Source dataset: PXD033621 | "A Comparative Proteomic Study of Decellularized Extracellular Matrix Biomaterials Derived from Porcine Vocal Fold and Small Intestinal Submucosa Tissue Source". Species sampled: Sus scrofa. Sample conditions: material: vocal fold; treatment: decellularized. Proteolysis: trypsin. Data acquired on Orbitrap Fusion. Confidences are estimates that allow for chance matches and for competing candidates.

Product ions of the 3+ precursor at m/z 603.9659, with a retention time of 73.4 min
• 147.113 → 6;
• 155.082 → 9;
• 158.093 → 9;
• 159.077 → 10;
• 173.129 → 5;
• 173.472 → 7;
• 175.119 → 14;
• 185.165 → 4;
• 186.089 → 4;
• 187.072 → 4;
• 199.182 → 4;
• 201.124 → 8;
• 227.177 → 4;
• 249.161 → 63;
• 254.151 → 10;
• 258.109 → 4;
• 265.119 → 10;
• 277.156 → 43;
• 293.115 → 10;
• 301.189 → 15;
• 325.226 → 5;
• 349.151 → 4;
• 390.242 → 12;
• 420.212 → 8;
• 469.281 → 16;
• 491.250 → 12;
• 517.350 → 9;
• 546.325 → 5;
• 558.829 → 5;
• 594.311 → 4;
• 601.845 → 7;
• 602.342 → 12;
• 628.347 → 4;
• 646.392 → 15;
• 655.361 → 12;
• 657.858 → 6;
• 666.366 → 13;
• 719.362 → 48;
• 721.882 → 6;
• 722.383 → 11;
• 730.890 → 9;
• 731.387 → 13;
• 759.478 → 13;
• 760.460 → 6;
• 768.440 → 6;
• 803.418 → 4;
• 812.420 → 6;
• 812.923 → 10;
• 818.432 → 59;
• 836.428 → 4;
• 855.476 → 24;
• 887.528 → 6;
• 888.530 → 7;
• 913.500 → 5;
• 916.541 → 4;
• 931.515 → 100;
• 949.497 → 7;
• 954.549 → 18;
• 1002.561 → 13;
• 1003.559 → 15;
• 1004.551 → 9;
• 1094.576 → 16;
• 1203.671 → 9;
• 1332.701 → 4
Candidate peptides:
#1 NAYEESLDQ(+0.98)LETLKR, probability 35%
#2 anything else, probability 65%
Observed mass: 1808.876 Da
Fragment assignments:
ion	m/z
y(1)	175.12
y(4)	517.35
y(5)	646.39
y(6)	759.48
y(7)	888.53
y(8)	1003.56
y(9)^2+	558.83
y(10)	1203.67
y(10)^2+	602.34
y(11)	1332.70
y(12)^2+	731.39
y(13)^2+	812.92
b(2)	186.09
b(3)	349.15
y(11)-H2O^2+	657.86
y(12)-H2O^2+	722.38
a(2)	158.09